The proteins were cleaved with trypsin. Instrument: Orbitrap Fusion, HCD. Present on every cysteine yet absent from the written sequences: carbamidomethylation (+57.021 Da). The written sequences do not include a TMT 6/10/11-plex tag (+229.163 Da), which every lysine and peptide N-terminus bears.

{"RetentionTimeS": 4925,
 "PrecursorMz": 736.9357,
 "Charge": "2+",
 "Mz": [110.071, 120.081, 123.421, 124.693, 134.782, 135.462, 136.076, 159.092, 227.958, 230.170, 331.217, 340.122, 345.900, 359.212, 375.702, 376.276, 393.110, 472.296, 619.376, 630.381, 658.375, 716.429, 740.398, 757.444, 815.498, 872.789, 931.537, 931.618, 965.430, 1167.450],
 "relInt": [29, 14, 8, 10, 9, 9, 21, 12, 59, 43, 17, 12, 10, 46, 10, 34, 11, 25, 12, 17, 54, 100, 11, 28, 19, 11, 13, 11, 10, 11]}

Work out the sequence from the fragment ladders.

The precursor at m/z 736.9357 with charge 2+ has a neutral mass of 1471.857 Da.

y series, reading in from the C-terminus, initial value water plus a proton (19.018):
y1 376.276: +357.258 = K(+229.16)
y3 619.376: +243.100 = a mass that would fit D + Q, or E + N, or G + W
y4 716.429: +97.053 = P
y5 815.498: +99.069 = V
Step from the last y ion to MH+: 657.37 = a gap that this step does not resolve

The b series goes from the N-terminus, and its starting value is a proton (1.007):
b1 359.212: +358.205 = E with the terminal +229.16
b2 472.296: +113.084 = L/I
b3 658.375: +186.079 = W
b4 757.444: +99.069 = V

Together the steps give ELWVP{243.100}K, with each open stretch written as its mass. L = Leu or Ile.

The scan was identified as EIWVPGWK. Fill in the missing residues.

243.100 = GW (calculated 243.101)
Its calculated mass is 1471.859 Da, and the precursor gives 1471.857.

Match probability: 99%
Peak identities: 716.429 -> y4; 658.375 -> b3; 359.212 -> b1; 230.170 -> whole tag; 376.276 -> y1; 757.444 -> b4; 472.296 -> b2; 815.498 -> y5; 331.217 -> a1; 630.381 -> a3; 619.376 -> y3; 159.092 -> imm W